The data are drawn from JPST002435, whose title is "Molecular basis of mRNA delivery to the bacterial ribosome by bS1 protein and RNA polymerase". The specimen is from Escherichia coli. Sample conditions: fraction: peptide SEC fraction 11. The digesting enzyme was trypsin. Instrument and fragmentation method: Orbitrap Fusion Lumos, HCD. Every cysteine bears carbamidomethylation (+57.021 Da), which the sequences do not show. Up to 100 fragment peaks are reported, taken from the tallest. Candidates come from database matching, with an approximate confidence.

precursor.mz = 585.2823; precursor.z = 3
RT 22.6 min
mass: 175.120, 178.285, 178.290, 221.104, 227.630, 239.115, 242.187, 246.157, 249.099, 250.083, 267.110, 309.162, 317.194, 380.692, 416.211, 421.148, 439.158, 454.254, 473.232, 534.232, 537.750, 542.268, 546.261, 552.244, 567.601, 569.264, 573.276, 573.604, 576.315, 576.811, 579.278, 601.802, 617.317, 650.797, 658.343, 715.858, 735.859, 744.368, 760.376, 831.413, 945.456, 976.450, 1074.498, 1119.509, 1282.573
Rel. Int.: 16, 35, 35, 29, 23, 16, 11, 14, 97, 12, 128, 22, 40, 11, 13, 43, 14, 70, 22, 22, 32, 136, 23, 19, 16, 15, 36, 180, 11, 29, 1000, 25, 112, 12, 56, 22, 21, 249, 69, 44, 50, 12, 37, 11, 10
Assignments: y(1) 175.120 | y(2) 246.157 | y(3) 317.194 | y(4) 454.254 | y(4)(2+) 227.630 | y(5) 617.317 | y(5)(2+) 309.162 | y(6) 760.376 | y(6)(2+) 380.692 | y(7) 831.413 | y(7)(2+) 416.211 | y(8) 945.456 | y(8)(2+) 473.232 | y(9) 1074.498 | y(9)(2+) 537.750 | y(10)(2+) 601.802 | y(11)(2+) 658.343 | y(12)(2+) 715.858 | y(13)(2+) 744.368 | y(14)(3+) 542.268 | b(2) 267.110 | b(4) 439.158 | b(5) 552.244 | b(10)(2+) 569.264 | b(11)(2+) 650.797 | y(13)-NH3(2+) 735.859 | b(2)-H2O 249.099 | b(4)-H2O 421.148 | b(5)-H2O 534.232 | b(9)-H2O 976.450 | b(10)-H2O 1119.509 | b(11)-H2O 1282.573 | a(2) 239.115 | prec-H2O(3+) 579.278 | internal LK 242.187
Candidates:
#1 EHGDLKENAE[+14.0157]YHAAR: probable, 90%
Molecular formula: C74H112N24O26
Cleavages seen: 14 of 14
Protein match: Transcription elongation factor GreA (greA, P0A6W7)
Location: 38-52
Precursor neutral mass: 1752.825 Da